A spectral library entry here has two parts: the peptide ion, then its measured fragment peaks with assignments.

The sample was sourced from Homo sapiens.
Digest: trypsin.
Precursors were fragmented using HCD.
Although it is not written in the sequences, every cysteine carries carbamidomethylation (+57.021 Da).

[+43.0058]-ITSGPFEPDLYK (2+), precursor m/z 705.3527
* (129.102, 1.000) = a1+
* (635.341, 0.617) = y5+
* (326.171, 0.292) = int(PDL)
* (157.097, 0.269) = b1+
* (147.113, 0.250) = y1+
* (120.081, 0.201) = imm. F
* (911.450, 0.190) = y7+
* (374.172, 0.186) = int(PFE)
* (310.176, 0.147) = y2+
* (217.133, 0.145) = int(PF-CO)
* (240.134, 0.143) = b2-H2O+
* (1008.507, 0.132) = y8+
* (110.071, 0.119)
* (764.384, 0.118) = y6+
* (213.087, 0.116) = int(PD)
* (155.081, 0.113) = int(GP)
* (130.087, 0.113) = y1-NH3+
* (302.150, 0.110) = int(GPF)
* (258.145, 0.109) = b2+
* (1065.529, 0.107) = y9+
* (201.124, 0.100) = int(DL-CO)
* (746.372, 0.098) = y6-H2O+
* (245.127, 0.096) = int(PF)
* (197.128, 0.090)
* (423.261, 0.086) = y3+
* (489.235, 0.083) = int(PDLY)
* (429.088, 0.076)
* (136.076, 0.072) = imm. Y
* (127.086, 0.070) = int(GP-CO)
* (175.119, 0.067)
* (187.144, 0.063)
* (277.118, 0.062) = int(FE)
* (583.250, 0.055)
* (1160.528, 0.054)
* (159.092, 0.051)
* (461.241, 0.050)
* (309.154, 0.046)
* (324.119, 0.045)
* (166.856, 0.045)
* (341.181, 0.045)
* (472.217, 0.043)
* (884.955, 0.041)
* (327.167, 0.041) = b3-H2O+
* (1021.439, 0.040)
* (1062.489, 0.039)
* (920.430, 0.038)
* (987.862, 0.038)
* (229.118, 0.037) = int(DL)
* (763.788, 0.037)
* (874.927, 0.037)
* (1283.594, 0.037)
* (178.684, 0.036)
* (434.207, 0.035)
* (729.966, 0.035)
* (471.221, 0.035) = int(PFEP)
* (1196.061, 0.035)
* (602.277, 0.034)
* (574.368, 0.034)
* (140.652, 0.034)
* (912.409, 0.034)
* (111.091, 0.034)
* (171.113, 0.034)
* (171.077, 0.033)
* (343.177, 0.033)
* (895.497, 0.033)
* (775.410, 0.032)
* (338.120, 0.032)
* (105.599, 0.031)
* (122.560, 0.031)
* (127.718, 0.031)
* (510.617, 0.031)
* (146.078, 0.031)
* (1356.061, 0.030)
* (1173.008, 0.030)
* (677.779, 0.030)
* (640.555, 0.030)
* (543.066, 0.030)
* (199.787, 0.029)
* (164.100, 0.029)
* (243.965, 0.029)
* (570.260, 0.028)
* (195.783, 0.028)
* (112.752, 0.028)
* (143.832, 0.028)
* (427.208, 0.027)
* (203.524, 0.026)
* (109.300, 0.026)
* (307.011, 0.026)
Estimated confidence: very strong, 99%